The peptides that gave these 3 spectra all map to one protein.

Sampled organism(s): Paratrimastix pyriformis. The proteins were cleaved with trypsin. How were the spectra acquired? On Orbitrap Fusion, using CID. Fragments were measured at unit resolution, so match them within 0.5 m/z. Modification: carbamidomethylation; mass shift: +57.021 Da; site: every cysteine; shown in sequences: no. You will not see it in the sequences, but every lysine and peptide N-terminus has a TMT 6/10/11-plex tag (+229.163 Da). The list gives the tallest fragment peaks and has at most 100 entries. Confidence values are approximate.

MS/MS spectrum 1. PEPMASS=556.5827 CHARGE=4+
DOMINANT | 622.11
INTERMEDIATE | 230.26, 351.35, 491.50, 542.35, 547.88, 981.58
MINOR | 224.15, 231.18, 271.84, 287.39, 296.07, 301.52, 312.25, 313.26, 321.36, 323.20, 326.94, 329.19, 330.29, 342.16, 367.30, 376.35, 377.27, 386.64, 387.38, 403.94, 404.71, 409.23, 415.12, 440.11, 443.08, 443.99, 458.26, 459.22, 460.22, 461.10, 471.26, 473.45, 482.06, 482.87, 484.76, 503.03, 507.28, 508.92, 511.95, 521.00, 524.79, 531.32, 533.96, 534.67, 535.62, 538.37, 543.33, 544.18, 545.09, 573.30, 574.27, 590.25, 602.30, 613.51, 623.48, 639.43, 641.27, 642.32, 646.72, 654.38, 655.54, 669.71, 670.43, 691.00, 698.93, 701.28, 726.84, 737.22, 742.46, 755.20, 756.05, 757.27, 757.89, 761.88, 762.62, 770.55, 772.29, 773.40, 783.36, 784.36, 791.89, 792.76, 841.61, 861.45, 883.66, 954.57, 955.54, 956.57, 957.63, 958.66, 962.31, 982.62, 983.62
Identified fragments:
351.35	b4^2+
443.08	y3
460.22	b2
461.10	b2 isotope
491.50	y9^2+
542.35	y4
543.33	y4 isotope
573.30	b3
574.27	b3 isotope
622.11	b7^2+
641.27	y5
642.32	y5 isotope
669.71	y10^2+
701.28	b4
726.84	y11^2+
772.29	b5
773.40	b5 isotope
981.58	y9
982.62	y9 isotope
Candidate: TELQALKPGSVVVMHR (99%)

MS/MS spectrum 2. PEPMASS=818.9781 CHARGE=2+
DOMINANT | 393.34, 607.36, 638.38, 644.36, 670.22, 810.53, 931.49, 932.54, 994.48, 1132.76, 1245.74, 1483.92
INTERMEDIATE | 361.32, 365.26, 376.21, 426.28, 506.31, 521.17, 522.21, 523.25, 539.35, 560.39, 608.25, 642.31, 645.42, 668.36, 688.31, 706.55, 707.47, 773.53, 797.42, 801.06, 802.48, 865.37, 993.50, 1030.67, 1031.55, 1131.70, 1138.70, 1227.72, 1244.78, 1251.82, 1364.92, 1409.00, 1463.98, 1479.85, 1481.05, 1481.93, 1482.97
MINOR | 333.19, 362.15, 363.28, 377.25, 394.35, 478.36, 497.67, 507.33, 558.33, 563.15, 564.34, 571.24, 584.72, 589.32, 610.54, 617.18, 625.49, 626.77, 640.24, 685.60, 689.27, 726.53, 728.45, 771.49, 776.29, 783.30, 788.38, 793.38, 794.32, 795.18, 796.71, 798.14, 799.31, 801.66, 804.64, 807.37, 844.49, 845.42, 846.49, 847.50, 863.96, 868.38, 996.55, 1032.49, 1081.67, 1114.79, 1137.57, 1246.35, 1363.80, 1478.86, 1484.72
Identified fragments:
365.26	a1
393.34	b1
394.35	b1 isotope
478.36	a2
506.31	b2
507.33	b2 isotope
539.35	y5-H2O
589.32	b3-H2O
607.36	b3
608.25	b3 isotope
644.36	y6
706.55	b4
773.53	y7
793.38	b5
844.49	y8
846.49	b6-H2O
931.49	y9
993.50	b7
1030.67	y10
1131.70	y11
1137.57	b9
1227.72	y12-NH3
1244.78	y12
1363.80	b11
Candidate: YLTVSAESGLIVR (99%)

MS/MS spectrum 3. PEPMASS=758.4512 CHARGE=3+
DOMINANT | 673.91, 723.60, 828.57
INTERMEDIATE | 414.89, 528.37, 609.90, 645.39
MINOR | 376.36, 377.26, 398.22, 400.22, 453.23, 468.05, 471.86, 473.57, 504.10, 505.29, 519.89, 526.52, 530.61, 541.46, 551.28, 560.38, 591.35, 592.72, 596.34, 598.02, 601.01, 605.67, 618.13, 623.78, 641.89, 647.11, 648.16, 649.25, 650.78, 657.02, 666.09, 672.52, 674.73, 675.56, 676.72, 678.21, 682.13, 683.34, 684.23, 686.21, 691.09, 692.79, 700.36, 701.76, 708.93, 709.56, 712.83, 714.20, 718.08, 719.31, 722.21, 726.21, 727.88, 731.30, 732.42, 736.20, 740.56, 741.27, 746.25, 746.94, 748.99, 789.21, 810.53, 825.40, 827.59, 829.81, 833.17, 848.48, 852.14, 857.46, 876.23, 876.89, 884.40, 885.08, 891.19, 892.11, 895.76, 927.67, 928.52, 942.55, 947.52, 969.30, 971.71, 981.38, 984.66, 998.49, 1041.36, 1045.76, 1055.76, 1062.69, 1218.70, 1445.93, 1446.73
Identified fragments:
376.36	y1
377.26	y1 isotope
400.22	b2
414.89	y5^2+
505.29	y2
528.37	y8^2+ or b8^2+
609.90	y9^2+ or b9^2+
645.39	b10^2+
673.91	b11^2+
723.60	b12^2+
828.57	y5
885.08	b15^2+
927.67	y6
942.55	b7
984.66	y7
1055.76	y8 or b8
1445.93	b12
Candidate: GIPALNM[Oxidation]IYAGVPLLEK (99%)

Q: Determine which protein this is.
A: protein-tyrosine-phosphatase (PAPYR_3246, A0ABQ8UN49).